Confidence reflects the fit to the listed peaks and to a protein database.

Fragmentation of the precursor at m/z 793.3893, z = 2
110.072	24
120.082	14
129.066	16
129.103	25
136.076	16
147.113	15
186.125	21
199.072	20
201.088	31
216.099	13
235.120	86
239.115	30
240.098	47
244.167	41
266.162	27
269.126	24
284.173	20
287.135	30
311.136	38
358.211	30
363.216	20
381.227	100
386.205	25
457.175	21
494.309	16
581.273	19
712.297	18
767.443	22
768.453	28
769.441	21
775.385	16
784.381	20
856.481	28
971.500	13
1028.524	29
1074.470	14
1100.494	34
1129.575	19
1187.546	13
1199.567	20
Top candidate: QQAETGN[Deamidated]SFQLPHK
Confidence: secure, 99%
Modified residues: deamidation on N7 | Bonds covered: 9 of 13 | From protein: Insulin-like peptide INSL5 (INSL5, Q9Y5Q6) | Location: 57-70 | Organism: Homo sapiens | Precursor neutral mass: 1584.764 Da
Marked peaks:
  147.113 y_1 +K
  284.173 y_2 +H
  381.227 y_3 +P
  494.309 y_4 +L
  769.441 y_6 +FQ
  856.481 y_7 +S
  971.500 y_8 +N[Deamidated]
  1028.524 y_9 +G
  1129.575 y_10 +T
  129.103 y_1-18
  266.162 y_2-18
  363.216 y_3-18
  239.115 b_2-18
  240.098 b_2-17
  311.136 b_3-17
  712.297 b_7-18
  1074.470 b_10-18
  1187.546 b_11-18
  784.381 parent-18(2+)
  201.088 AE internal
  235.120 PH internal
  110.072 H immonium
  120.082 F immonium

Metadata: Taxon: Homo sapiens. The experiment used HCD for fragmentation.